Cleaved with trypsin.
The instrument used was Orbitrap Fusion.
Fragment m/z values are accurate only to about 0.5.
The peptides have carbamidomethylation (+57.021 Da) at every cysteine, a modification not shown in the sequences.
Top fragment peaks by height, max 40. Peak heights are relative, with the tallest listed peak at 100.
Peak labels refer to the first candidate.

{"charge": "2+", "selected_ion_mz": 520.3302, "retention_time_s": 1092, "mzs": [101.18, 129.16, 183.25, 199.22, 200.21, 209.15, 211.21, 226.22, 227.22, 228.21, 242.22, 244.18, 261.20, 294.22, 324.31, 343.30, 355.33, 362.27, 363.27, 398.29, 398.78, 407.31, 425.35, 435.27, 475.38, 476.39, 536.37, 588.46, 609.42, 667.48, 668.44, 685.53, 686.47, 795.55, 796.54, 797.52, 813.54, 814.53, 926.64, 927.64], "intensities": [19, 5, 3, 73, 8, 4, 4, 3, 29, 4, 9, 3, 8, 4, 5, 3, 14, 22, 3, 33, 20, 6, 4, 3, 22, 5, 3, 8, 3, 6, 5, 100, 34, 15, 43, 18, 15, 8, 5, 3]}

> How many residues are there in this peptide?
9 residues in total.

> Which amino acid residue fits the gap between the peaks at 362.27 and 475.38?
Delta = 113.11; match: leucine or isoleucine (L/I) (residue mass 113.08).

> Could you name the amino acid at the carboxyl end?
Lysine, i.e. K.

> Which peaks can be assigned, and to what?
y2 +NK 261.20 | y3 +T 362.27 | y4 +L 475.38 | y5 +I 588.46 | y6 +P 685.53 | y6++ 343.30 | y7 +Q 813.54 | y7++ 407.31 | y8 +I 926.64 | b2 +II 227.22 | b3 +Q 355.33 | y1-H2O 129.16 | y2-NH3 244.18 | y6-H2O 667.48 | y7-H2O 795.55 | y7-NH3 796.54 | y7-H2O++ 398.29 | b2-H2O 209.15 | b4-NH3 435.27 | a2 199.22 | y3 13C 363.27 | y4 13C 476.39 | y6 13C 686.47 | y7-NH3 13C 797.52 | y7 13C 814.53 | y8 13C 927.64

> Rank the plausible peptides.
IIQPILTNK 0.99

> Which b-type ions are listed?
b2 and b3.

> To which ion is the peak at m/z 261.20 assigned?
m/z 261.20 is due to y2, that is, the last 2 residues (NK), charge 1+.

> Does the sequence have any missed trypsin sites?
No missed sites.

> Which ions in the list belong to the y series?
y2, y3, y4, y5, y6, y7 and y8.